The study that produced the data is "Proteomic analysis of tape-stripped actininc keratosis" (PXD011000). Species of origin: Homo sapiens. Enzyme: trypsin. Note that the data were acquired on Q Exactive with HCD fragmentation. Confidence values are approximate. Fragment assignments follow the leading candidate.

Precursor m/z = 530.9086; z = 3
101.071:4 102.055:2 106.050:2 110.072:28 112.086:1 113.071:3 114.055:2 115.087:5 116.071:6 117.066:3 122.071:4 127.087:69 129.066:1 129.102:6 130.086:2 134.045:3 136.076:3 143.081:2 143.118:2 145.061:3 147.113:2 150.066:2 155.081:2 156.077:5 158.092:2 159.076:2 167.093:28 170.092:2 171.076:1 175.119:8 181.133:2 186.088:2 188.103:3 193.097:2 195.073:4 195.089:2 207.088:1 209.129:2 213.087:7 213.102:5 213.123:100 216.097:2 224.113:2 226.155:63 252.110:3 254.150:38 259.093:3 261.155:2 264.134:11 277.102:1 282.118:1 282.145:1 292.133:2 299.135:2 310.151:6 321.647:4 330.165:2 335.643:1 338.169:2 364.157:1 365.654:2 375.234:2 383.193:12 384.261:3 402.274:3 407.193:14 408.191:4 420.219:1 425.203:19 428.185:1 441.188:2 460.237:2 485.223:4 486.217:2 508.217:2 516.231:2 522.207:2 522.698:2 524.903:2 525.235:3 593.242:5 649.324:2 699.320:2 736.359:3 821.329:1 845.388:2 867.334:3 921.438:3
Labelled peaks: 101.071 imm Q; 110.072 imm H; 112.086 imm R-NH3; 158.092 y1-NH3; 167.093 a1; 175.119 y1; 195.089 b3²⁺; 224.113 a2; 252.110 b2; 335.643 b6²⁺; 364.157 b7²⁺; 420.219 y4; 428.185 b8²⁺; 524.903 precursor-H2O³⁺; 525.235 precursor-NH3³⁺; 649.324 y6; 736.359 y7; 921.438 y9
Proposed peptide: H[Carbamidomethyl]GHSGHGQSTQTGSR (prob. 0.25); [Carbamidomethyl]-HGHSGHGQSTQTGSR (prob. 0.20); HGHSGH[Carbamidomethyl]GQSTQTGSR (prob. 0.10); HGH[Carbamidomethyl]SGHGQSTQTGSR (prob. 0.05)
The fragments leave the site open.
Precursor neutral mass: 1589.704 Da